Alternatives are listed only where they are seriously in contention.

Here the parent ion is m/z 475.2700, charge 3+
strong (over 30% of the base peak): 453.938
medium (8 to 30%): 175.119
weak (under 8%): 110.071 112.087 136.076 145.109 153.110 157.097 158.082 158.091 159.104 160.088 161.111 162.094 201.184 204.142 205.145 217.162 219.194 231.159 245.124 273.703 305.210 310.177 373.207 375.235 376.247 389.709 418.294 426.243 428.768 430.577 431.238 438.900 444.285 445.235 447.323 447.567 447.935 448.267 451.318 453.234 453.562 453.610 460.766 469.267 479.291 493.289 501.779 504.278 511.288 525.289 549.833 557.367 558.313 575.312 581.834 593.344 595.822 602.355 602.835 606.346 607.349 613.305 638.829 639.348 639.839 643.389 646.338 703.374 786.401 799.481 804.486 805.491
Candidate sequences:
* [+304.2054]-RLM[+15.9949]GAAELSR	99%
PTMs: an iTRAQ 8-plex tag on the N-terminus and oxidation on M3
Molecular formula: C52[13C]7H106N19[15N]O18S
Backbone bonds with an ion: 7 of 9
Protein's organism: Phaeodactylum tricornutum
Interpreted peaks: y1 = 175.12; y3 = 375.24; y4 = 504.28; y5 = 575.31; y7 = 703.37; b1++ = 231.16; b6++ = 460.77; b7++ = 525.29; b8++ = 581.83; y1-NH3 = 158.09; y2-NH3 = 245.12; b2-NH3 = 557.37; precursor-CH4SO+++ = 453.94; precursor-H2O+++ = 469.27; immonium R-NH3 = 112.09; intact tag = 305.21

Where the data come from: Taxonomy: Phaeodactylum tricornutum. Enzyme used for proteolysis: trypsin. Measurements were performed with LTQ Orbitrap Velos as the instrument.